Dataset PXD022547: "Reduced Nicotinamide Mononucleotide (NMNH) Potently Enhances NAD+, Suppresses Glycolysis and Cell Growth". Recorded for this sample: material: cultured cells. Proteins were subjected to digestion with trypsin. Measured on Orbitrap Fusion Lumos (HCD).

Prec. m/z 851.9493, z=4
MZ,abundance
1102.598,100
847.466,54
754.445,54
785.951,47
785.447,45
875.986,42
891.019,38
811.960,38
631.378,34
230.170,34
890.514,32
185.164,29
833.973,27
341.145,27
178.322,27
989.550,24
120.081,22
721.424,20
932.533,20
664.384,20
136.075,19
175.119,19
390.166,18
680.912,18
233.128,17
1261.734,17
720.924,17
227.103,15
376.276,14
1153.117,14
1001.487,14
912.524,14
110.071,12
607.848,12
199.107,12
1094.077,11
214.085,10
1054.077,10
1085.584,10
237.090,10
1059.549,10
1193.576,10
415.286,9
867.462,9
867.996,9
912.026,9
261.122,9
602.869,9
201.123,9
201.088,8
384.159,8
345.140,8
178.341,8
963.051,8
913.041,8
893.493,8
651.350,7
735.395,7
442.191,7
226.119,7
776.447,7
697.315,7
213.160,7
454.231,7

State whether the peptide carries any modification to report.
Yes, it is modified: a TMT 6/10/11-plex tag on K22.

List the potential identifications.
IVSGEAESVEVTPENLQDFVGK[+229.1629]PVFTVER (confidence 99%)

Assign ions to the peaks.
imm(F): 120.081
y1: 175.119
a2: 185.164
int. TP: 199.107
int. EA: 201.088
int. VT: 201.123
b2: 213.160
int. PE: 227.103
intact tag: 230.170
int. PEN: 341.145
int. SGEA: 345.140
int. GK[+229.1629]: 415.286
int. TPEN: 442.191
int. PENL: 454.231
y8(2+): 602.869
y9(2+): 631.378
y5: 651.350
y10(2+): 680.912
int. PENLQD: 697.315
y17(3+): 735.395
y11(2+): 754.445
y12(2+): 811.960
y7: 847.466
y13-NH3(2+): 867.462
y13(2+): 875.986
y14(2+): 932.533
y15(2+): 989.550
b10: 1001.487
y16(2+): 1054.077
y17-NH3(2+): 1094.077
y17(2+): 1102.598
y18(2+): 1153.117
y9: 1261.734

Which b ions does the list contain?
b2 and b10.

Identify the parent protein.
Lon protease homolog, mitochondrial (LONP1, P36776), residues 727 to 755.

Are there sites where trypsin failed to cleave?
None.

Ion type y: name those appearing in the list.
y1, y5, y7, y8, y9, y10, y11, y12, y13, y14, y15, y16, y17 and y18.